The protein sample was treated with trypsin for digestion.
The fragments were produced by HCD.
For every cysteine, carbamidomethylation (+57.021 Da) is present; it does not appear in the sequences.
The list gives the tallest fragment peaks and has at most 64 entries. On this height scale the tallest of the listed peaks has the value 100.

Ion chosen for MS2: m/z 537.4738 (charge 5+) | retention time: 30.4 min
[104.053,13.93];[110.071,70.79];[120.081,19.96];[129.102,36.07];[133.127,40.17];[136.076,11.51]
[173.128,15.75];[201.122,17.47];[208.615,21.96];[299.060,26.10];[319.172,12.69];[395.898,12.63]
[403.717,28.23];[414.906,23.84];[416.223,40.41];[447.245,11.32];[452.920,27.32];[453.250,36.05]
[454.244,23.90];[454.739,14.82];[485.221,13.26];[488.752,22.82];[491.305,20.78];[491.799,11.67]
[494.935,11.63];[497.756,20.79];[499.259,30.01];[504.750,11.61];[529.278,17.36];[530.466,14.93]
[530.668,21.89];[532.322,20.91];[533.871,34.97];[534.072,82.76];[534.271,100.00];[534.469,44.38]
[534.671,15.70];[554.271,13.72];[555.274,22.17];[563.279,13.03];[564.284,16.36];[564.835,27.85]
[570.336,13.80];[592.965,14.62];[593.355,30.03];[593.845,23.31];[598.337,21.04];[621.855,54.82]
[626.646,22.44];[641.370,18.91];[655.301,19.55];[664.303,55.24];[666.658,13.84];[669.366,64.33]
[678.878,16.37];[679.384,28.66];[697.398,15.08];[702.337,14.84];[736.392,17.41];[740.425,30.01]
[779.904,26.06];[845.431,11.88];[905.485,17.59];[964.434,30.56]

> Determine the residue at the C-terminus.
Residue: arginine (R).

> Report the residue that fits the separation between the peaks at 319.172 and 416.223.
Spacing 97.051 -> proline (P), residue mass 97.053.

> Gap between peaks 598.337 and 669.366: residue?
Difference 71.029, in line with alanine (A) (residue mass 71.037).

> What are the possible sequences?
- RAPSSVAHTSMSDNGGFKRPLAPSGR, confident

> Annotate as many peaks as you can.
ion	m/z
Imm-M	104.053
Imm-H	110.071
Imm-F	120.081
y4^2	208.615
y3	319.172
y11^3	395.898
b8^2	403.717
y12^3	414.906
y4	416.223
y13^3	452.920
y13^3 13C	453.250
b9^2	454.244
b10-H2O^2	488.752
y9^2	491.305
b10^2	497.756
b5	499.259
p-H2O^5	533.871
p-NH3^5	534.072
p-NH3^5 13C	534.271
p-NH3^5 13C2	534.469
p-NH3^5 13C3	534.671
b11-H2O^2	554.271
b11^2	563.279
y10^2	564.835
a6	570.336
y17^3	592.965
b6	598.337
y12^2	621.855
y18^3	626.646
a7	641.370
b13-H2O^2	655.301
b13^2	664.303
b7	669.366
y13^2	678.878
y7-H2O	679.384
y7	697.398
y14^2	736.392
y15^2	779.904
y16^2	845.431

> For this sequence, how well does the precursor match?
The calculated m/z equals 537.4754; accordingly, the error equals -3.1 ppm.

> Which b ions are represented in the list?
b5, b6, b7, b8, b9, b10, b11 and b13.